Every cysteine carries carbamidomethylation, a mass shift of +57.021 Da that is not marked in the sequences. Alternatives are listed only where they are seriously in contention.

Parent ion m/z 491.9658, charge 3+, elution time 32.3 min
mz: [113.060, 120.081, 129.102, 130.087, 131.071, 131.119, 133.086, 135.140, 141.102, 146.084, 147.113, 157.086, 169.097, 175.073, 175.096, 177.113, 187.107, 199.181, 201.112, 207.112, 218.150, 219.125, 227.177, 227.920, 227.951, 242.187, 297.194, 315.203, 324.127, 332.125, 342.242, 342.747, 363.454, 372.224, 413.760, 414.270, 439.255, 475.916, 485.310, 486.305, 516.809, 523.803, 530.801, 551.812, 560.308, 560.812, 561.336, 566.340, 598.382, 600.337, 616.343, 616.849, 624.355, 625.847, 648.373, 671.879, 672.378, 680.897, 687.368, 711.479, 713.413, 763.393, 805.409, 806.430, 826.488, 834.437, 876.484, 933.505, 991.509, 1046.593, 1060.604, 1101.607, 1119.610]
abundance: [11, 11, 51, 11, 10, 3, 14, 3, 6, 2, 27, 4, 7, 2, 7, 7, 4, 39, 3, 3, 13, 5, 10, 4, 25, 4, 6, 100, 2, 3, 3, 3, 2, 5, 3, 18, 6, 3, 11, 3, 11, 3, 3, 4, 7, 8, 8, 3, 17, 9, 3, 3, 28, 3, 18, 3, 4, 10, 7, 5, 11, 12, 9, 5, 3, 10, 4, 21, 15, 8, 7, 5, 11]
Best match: IIKKDIDSFVPAK 0.90
Modifications: none
Theoretical neutral mass: 1472.8603 Da
Intensity explained: 64%
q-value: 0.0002
Source protein: Acetyltransferase component of pyruvate dehydrogenase complex (DLAT, G5CAZ8)
Location: 392-404
Protein's organism: Heterocephalus glaber
Order not shown by the fragments: none
Peaks accounted for: 315.203 y3, 129.102 y1-H2O, 199.181 a2, 624.355 y11^2, 147.113 y1, 414.270 y4, 648.373 y6, 991.509 y9, 218.150 y2, 763.393 y7, 130.087 y1-NH3, 120.081 imm(F), 485.310 int(IKKD), 1119.610 y10, 680.897 y12^2, 227.177 b2, 560.812 y10^2 isotope, 561.336 y5, 169.097 int(PA), 1060.604 b9, 560.308 y10^2, 141.102 int(PA-CO), 297.194 y3-H2O, 711.479 b6, 372.224 int(KKD), 1101.607 y10-H2O, 672.378 y12-NH3^2, 242.187 b4^2, 876.484 y8, 413.760 b7^2, 530.801 b9^2

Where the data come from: Species in the dataset: Mus musculus and Heterocephalus glaber. Sample conditions: extract: in-gel tryptic digest. Digest: trypsin. Instrument: Orbitrap Exploris 480, HCD.